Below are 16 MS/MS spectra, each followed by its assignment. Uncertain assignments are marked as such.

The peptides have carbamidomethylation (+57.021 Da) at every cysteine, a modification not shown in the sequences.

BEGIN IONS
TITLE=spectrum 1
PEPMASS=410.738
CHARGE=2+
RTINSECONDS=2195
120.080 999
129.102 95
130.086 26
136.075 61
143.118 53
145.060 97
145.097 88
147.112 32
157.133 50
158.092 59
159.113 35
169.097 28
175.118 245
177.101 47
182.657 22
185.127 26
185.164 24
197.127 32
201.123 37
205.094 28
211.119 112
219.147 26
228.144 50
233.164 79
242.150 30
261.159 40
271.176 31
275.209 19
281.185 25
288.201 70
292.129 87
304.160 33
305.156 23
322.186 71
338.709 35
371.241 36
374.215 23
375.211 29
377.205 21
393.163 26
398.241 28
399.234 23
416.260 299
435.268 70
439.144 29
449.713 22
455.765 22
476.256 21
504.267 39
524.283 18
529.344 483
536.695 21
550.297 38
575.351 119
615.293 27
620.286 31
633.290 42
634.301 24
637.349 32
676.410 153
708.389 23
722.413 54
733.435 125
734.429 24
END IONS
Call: no confident match
Neutral mass: 819.461 Da

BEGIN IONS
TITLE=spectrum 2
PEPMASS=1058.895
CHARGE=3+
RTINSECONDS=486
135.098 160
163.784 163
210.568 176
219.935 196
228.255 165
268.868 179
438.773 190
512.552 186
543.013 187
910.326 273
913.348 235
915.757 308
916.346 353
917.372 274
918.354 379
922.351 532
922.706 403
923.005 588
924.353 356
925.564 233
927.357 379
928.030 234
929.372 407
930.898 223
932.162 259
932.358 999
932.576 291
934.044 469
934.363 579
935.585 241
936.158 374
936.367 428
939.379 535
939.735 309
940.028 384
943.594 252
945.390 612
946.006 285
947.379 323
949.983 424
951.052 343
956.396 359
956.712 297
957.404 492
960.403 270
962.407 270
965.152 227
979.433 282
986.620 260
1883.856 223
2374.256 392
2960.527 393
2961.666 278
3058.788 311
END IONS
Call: no reliable match
Neutral mass: 3173.663 Da

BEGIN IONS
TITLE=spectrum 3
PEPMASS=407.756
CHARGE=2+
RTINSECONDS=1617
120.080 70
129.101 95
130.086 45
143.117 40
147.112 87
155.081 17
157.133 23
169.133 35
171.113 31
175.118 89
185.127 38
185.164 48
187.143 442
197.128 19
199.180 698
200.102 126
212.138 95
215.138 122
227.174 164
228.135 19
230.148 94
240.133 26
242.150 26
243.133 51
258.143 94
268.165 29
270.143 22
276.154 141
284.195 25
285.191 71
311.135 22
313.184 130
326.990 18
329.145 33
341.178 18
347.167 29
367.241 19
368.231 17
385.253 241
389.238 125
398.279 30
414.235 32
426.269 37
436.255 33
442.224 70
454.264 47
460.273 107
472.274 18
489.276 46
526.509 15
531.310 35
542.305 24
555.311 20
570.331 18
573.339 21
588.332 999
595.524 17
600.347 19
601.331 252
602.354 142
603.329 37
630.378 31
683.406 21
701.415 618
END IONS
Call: ILGAALEK
Match probability: 99%
Elemental formula: C37H67N9O11 | Explained intensity: 62% | Neutral mass: 813.497 Da
Annotation: 588.332 y(6) | 199.180 a(2) | 701.415 y(7) | 227.174 b(2) | 276.154 y(2) | 313.184 int(LGAA) | 200.102 int(GAA) | 389.238 y(3) | 215.138 int(LE-CO) | 460.273 y(4) | 129.101 y(1)-H2O | 258.143 y(2)-H2O | 147.112 y(1) | 243.133 int(LE) | 130.086 y(1)-NH3 | 143.117 int(LG-CO) | 185.127 int(AL) | 426.269 b(5) | 531.310 y(5) | 171.113 int(LG) | 242.150 int(LGA) | 284.195 b(3) | 157.133 int(AL-CO) | 683.406 y(7)-H2O

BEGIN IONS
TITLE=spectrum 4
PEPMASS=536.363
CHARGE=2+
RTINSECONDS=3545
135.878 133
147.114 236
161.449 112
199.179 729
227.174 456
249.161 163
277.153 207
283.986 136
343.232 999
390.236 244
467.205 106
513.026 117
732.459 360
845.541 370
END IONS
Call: ILIYLIPVK
Match probability: 85%
Other possibilities: none of these - 15%
Elemental formula: C55H94N10O11 | Explained intensity: 86% | Neutral mass: 1070.711 Da
Annotation: 343.232 y(3) | 199.179 a(2) | 227.174 b(2) | 845.541 y(7) | 732.459 y(6) | 390.236 int(LIY) | 147.114 y(1) | 277.153 int(IY) | 249.161 int(IY-CO)

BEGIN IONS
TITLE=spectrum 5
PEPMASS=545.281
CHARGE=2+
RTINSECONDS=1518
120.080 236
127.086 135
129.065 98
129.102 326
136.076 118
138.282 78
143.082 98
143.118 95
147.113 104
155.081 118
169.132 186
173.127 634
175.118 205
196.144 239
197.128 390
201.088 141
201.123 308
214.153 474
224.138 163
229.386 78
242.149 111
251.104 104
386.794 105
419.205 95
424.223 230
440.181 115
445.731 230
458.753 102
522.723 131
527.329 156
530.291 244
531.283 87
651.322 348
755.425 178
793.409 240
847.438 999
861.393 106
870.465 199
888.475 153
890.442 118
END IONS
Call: unassigned
Neutral mass: 1088.547 Da

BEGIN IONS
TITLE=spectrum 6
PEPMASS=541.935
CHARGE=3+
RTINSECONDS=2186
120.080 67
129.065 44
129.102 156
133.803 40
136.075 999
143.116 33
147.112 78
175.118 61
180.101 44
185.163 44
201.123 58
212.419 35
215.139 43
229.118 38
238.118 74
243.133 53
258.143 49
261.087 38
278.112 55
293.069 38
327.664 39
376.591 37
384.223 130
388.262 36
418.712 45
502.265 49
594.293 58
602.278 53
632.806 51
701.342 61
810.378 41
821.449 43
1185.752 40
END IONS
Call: unassigned
Neutral mass: 1622.783 Da

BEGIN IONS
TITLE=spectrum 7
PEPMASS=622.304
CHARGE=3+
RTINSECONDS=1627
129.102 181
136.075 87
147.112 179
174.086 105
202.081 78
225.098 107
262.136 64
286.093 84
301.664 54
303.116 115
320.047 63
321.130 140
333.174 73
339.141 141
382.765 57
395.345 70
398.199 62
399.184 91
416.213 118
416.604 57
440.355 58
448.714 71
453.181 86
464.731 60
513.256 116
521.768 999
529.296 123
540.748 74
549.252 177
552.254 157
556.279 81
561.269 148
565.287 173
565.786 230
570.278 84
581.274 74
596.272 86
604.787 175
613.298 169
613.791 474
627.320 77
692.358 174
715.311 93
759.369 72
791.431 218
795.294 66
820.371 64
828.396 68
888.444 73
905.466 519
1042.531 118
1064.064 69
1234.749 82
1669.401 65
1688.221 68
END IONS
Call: no confident match
Neutral mass: 1863.890 Da

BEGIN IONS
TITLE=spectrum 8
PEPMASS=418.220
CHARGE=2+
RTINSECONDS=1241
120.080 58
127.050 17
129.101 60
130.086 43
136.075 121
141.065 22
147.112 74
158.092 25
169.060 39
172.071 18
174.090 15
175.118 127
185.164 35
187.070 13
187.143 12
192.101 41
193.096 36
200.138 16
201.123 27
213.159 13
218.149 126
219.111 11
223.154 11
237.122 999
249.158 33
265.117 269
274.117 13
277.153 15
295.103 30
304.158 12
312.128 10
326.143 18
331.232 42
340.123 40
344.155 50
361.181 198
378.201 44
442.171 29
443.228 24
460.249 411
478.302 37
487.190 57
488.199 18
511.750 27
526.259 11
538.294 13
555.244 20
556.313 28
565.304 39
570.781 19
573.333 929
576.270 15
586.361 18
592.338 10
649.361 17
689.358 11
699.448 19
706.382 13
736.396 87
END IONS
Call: EGGNFLAK
Match probability: 90%
Elemental formula: C37H58N10O12 | Explained intensity: 15% | Neutral mass: 834.425 Da
Annotation: 218.149 y(2) | 147.112 y(1) | 129.101 y(1)-H2O | 120.080 imm F | 487.190 b(5)-H2O | 130.086 y(1)-NH3 | 331.232 y(3) | 340.123 b(4)-H2O | 169.060 b(2)-H2O | 478.302 y(4) | 201.123 y(2)-NH3 | 649.361 y(6) | 200.138 y(2)-H2O | 187.070 b(2) | 706.382 y(7) | 689.358 y(7)-NH3 | 592.338 y(5)

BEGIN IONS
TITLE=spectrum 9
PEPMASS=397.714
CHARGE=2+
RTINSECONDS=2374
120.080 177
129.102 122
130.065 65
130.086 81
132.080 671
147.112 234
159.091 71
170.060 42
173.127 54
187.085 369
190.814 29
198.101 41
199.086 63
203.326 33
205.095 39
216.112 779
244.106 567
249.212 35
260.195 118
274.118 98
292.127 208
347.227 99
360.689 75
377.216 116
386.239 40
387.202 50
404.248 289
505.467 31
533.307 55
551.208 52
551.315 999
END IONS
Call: GWFGSIK
Match probability: 90%
Elemental formula: C39H55N9O9 | Explained intensity: 71% | Neutral mass: 793.413 Da
Annotation: 551.315 y(5) | 216.112 a(2) | 244.106 b(2) | 404.248 y(4) | 147.112 y(1) | 292.127 int(FGS) | 120.080 imm F | 129.102 y(1)-H2O | 260.195 y(2) | 347.227 y(3) | 274.118 int(FGS-H2O) | 130.086 y(1)-NH3 | 360.689 y(6)-NH3++ | 159.091 imm W | 533.307 y(5)-H2O | 386.239 y(4)-H2O | 205.095 int(FG)

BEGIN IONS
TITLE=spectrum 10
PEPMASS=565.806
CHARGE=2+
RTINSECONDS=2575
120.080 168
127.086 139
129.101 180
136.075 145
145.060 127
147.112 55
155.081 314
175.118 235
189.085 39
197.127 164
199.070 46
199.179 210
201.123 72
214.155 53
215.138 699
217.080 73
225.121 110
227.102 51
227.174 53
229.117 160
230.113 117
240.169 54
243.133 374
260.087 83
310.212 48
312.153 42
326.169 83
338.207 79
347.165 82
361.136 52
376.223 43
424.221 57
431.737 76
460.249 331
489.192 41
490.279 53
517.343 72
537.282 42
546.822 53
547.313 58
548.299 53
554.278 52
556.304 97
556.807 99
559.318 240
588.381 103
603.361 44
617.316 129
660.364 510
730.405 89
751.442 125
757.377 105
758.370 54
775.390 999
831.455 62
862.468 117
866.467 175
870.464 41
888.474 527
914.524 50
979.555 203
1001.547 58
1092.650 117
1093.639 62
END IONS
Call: no confident match
Neutral mass: 1129.597 Da

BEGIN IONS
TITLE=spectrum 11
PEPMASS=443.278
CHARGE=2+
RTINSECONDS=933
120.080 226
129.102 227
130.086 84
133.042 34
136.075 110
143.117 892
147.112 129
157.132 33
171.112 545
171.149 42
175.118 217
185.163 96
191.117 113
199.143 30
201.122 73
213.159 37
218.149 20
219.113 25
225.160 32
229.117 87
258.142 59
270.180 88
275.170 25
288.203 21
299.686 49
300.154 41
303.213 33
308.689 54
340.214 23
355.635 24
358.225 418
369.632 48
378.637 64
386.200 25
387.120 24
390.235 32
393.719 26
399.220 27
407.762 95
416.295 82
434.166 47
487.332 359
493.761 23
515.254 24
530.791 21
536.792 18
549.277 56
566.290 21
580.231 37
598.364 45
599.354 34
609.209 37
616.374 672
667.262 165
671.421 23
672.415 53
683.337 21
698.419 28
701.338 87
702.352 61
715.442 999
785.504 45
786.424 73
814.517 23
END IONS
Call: AVVELKAR
Match probability: 75%
Other possibilities: none of these - 25%
Neutral mass: 884.541 Da
Annotation: 715.442 y(6) | 143.117 a(2) | 616.374 y(5) | 171.112 b(2) | 358.225 y(6)++ | 487.332 y(4) | 175.118 y(1) | 407.762 y(7)++ | 270.180 b(3) | 229.117 int(VE) | 201.122 int(VE-CO) | 308.689 y(5)++ | 299.686 y(5)-H2O++ | 598.364 y(5)-H2O | 171.149 int(VV-CO) | 199.143 int(VV) | 698.419 y(6)-NH3 | 399.220 b(4) | 814.517 y(7)

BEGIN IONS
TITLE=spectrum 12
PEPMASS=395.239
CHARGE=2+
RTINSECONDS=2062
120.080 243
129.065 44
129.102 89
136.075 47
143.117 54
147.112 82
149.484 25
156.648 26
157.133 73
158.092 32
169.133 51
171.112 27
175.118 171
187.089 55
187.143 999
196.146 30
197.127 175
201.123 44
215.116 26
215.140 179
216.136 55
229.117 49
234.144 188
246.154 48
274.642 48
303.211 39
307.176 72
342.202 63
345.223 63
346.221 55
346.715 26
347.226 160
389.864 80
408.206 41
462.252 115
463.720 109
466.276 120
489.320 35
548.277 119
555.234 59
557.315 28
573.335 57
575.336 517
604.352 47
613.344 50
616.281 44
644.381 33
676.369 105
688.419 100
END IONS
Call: TLLDLSK
Match probability: 95%
Elemental formula: C35H64N8O12 | Explained intensity: 56% | Neutral mass: 788.463 Da
Annotation: 187.143 a(2) | 575.336 y(5) | 234.144 y(2) | 215.140 b(2) | 197.127 b(2)-H2O | 347.226 y(3) | 462.252 y(4) | 688.419 y(6) | 129.102 y(1)-H2O | 147.112 y(1) | 342.202 int(LLD) | 216.136 y(2)-H2O | 229.117 int(LD) | 201.123 int(LS)

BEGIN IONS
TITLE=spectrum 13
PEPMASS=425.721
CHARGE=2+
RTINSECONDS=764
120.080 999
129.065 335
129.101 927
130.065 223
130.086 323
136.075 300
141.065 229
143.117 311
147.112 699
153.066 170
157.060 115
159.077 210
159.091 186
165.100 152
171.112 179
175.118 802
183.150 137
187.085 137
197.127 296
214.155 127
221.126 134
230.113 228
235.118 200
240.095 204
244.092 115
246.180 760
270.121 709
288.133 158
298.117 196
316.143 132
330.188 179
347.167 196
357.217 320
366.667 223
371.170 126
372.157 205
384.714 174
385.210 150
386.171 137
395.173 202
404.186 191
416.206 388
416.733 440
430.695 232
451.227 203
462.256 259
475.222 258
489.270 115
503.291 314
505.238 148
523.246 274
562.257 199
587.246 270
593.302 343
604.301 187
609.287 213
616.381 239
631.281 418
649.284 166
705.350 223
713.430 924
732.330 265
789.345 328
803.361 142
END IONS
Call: QLM[+15.9949]TDVK
Match probability: 75%
Other possibilities: none of these - 25%
Neutral mass: 849.427 Da
Annotation: 129.101 y(1)-H2O | 246.180 y(2) | 147.112 y(1) | 130.086 y(1)-NH3 | 587.246 b(5)-H2O | 462.256 y(4) | 705.350 y(6)-NH3 | 609.287 y(5) | 372.157 b(3)-NH3 | 214.155 a(2) | 371.170 b(3)-H2O

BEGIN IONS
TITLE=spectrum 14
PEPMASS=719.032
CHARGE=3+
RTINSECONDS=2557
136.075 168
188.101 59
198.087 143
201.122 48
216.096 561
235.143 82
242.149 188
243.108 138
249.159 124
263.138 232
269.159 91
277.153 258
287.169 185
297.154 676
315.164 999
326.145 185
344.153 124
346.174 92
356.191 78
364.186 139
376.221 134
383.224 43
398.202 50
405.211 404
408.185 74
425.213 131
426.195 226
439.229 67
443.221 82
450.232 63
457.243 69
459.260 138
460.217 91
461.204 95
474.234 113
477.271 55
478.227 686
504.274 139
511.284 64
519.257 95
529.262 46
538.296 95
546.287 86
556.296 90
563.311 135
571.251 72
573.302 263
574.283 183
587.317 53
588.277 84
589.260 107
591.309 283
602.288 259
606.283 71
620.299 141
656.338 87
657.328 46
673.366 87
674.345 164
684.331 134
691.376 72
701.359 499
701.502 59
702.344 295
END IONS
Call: unidentified
Neutral mass: 2154.074 Da

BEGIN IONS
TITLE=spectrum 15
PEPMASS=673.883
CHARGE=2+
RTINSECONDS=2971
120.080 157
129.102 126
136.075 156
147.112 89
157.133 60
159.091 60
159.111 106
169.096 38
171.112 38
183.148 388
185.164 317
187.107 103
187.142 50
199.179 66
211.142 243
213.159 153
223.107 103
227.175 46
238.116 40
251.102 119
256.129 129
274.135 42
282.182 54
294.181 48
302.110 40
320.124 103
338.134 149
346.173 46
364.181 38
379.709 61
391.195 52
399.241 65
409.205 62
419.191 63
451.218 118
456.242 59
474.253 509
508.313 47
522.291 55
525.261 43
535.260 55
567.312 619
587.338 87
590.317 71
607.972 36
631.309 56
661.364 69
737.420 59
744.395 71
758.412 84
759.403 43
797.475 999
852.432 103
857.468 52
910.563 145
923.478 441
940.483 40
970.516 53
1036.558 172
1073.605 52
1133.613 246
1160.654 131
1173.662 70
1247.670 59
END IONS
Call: none found
Neutral mass: 1345.751 Da

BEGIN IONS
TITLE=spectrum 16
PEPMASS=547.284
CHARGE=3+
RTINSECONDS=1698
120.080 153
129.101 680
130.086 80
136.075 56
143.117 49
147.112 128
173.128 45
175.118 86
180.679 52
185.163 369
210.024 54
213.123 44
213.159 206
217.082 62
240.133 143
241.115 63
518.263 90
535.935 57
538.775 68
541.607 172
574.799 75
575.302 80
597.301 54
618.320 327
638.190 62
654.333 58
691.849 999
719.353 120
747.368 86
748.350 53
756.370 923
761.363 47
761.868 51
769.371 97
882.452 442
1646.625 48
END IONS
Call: KEFSLYANVRPCR
Match probability: 98%
Elemental formula: C72H114N22O20S | Explained intensity: 53% | Neutral mass: 1638.830 Da
Annotation: 691.849 y(11)++ | 756.370 y(12)++ | 618.320 y(10)++ | 541.607 precursor-NH3+++ | 120.080 imm F | 240.133 b(2)-H2O | 518.263 y(8)++ | 175.118 y(1) | 747.368 y(12)-H2O++ | 575.302 y(9)++ isotope | 574.799 y(9)++ | 241.115 b(2)-NH3 | 136.075 imm Y

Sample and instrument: Sample source (organism): Caenorhabditis elegans. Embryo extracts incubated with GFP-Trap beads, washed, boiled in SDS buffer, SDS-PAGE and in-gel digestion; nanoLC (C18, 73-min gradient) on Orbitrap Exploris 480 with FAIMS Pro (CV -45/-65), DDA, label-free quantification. Conditions of this sample: material: embryos; treatment: heat stress (26 °C); extract: GFP-Trap immunoprecipitation. The sample was digested using trypsin. Which instrument and fragmentation? Orbitrap Exploris 480 and HCD.